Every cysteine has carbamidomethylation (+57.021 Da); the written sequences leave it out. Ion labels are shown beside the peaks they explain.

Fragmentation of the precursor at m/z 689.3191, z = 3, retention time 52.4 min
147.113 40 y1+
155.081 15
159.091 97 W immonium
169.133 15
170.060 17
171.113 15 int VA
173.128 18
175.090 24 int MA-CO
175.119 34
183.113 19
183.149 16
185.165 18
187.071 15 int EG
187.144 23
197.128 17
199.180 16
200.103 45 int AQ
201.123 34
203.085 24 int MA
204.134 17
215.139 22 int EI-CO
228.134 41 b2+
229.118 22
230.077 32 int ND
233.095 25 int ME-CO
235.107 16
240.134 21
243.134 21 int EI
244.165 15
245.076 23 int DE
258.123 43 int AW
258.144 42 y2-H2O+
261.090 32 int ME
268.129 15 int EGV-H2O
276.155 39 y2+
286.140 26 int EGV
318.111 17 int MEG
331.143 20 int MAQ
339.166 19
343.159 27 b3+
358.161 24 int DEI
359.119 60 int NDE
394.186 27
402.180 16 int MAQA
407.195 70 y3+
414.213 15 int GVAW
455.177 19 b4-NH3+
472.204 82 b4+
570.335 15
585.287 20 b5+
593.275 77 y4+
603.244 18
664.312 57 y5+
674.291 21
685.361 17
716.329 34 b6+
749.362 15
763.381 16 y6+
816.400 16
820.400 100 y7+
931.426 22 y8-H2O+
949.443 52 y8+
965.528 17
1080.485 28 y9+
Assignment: INDEIMAQAMEGVAWMEK
Match confidence: confident
Competing matches: none
Mods: none
Formula: C88H140N22O29S3
Mass error: +1.7 ppm
Order not shown by the fragments: I1-N2, A7-A9

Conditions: The digest was prepared with trypsin. Instrument: Q Exactive; fragmentation: HCD.